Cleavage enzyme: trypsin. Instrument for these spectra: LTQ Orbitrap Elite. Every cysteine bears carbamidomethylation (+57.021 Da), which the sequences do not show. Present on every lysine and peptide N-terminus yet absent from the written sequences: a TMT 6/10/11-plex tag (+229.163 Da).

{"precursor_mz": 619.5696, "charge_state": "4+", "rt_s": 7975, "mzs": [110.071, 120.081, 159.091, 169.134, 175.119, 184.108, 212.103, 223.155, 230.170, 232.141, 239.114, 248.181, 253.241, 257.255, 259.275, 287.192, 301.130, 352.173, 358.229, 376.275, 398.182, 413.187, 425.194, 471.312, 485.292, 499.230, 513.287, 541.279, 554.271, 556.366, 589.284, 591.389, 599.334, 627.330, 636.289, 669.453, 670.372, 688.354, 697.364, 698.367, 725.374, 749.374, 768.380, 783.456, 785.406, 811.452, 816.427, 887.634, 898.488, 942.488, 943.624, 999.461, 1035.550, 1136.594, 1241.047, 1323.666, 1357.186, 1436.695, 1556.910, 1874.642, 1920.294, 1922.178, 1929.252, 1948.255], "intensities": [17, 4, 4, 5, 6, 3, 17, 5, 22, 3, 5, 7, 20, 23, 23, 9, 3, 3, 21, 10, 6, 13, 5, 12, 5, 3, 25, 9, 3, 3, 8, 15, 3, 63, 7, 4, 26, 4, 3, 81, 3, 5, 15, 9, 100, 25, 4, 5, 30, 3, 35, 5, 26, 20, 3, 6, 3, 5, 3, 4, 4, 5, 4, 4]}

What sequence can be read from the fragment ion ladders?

Neutral precursor mass: 2474.249 Da, from m/z 619.5696 at charge 4+.

Start at 19.018 (water plus a proton) and follow the y series from the C-terminus:
y1 175.119: +156.101 = R
y2 232.141: +57.022 = G
y ion 589.284: +357.143 = unidentified residues
y ion 688.354: +99.070 = V
y ion 785.406: +97.052 = P
y ion 898.488: +113.082 = L/I
y ion 1035.550: +137.062 = H
y ion 1136.594: +101.044 = T
Last y -> MH+ (whole peptide): 1338.66 = unidentified residues

b ladder as read from the N-terminus, with a proton (1.007) as the base:
b1 287.192: +286.185 = G with the terminal +229.16
b3 513.287: +226.095 = a gap, perhaps E + P
b4 627.330: +114.043 = N
b5 698.367: +71.037 = A
b6 811.452: +113.085 = L/I
b7 942.488: +131.036 = M

From b 942.488, y 1136.594 and the neutral mass: 397.18 = unidentified residues

Putting the steps together: G<gap 226.095>NALM<gap 397.18>THLPV<gap 357.143>GR. This is not a full sequence. Each L may be isoleucine.

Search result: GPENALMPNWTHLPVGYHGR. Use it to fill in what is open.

- PE: calculated 226.095, observed 226.095
- PNW: calculated 397.175, observed 397.18
- GYH: calculated 357.144, observed 357.143
Its calculated mass is 2474.248 Da, and the precursor gives 2474.249.

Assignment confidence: 99%
Interpreted peaks:
175.119	y1
232.141	y2
589.284	y5
688.354	y6
785.406	y7
898.488	y8
1035.550	y9
1136.594	y10
287.192	b1
513.287	b3
627.330	b4
698.367	b5
811.452	b6
942.488	b7
352.173	y3-NH3
768.380	y7-NH3
485.292	a3
599.334	a4
670.372	a5
783.456	a6
184.108	int(PN-CO)
212.103	int(PN)
239.114	int(TH)
301.130	int(NW)
398.182	int(PNW)
425.194	int(WTH)
499.230	int(PNWT)
554.271	int(PVGYH)
636.289	int(PNWTH)
749.374	int(PNWTHL)
110.071	immonium H
159.091	immonium W
230.170	intact tag